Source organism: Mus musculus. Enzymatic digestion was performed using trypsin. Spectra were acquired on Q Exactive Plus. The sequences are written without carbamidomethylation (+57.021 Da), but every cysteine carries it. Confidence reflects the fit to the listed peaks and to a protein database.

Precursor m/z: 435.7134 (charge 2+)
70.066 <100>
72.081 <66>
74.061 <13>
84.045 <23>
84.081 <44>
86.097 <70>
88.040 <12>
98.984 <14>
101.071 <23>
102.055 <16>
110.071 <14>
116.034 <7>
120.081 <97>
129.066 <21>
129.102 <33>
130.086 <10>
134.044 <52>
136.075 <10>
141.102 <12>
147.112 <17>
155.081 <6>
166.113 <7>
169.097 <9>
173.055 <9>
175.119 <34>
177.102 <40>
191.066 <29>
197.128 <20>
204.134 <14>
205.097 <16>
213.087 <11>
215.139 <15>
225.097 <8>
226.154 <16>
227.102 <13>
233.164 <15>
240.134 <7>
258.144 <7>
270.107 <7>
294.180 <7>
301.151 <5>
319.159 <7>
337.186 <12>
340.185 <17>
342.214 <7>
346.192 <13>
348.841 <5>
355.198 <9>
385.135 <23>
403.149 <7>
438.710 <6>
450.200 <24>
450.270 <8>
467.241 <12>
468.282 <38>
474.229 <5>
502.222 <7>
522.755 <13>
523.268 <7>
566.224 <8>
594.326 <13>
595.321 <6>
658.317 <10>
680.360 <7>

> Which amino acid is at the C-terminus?
Residue: aspartate (D).

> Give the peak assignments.
134.044 [y1]; 191.066 [y2]; 403.149 [y4]; 226.154 [b2]; 355.198 [b3]; 468.282 [b4]; 680.360 [b6]; 116.034 [y1-H2O]; 173.055 [y2-H2O]; 385.135 [y4-H2O]; 337.186 [b3-H2O]; 450.270 [b4-H2O]; 270.107 [int(PDG)]; 340.185 [int(PEL)]; 70.066 [imm(P)]; 84.045 [imm(E-H2O)]; 84.081 [imm(K-NH3)]; 86.097 [imm(L/I)]; 88.040 [imm(D)]; 102.055 [imm(E)]

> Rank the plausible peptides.
KPELPDGD
Confidence: near certain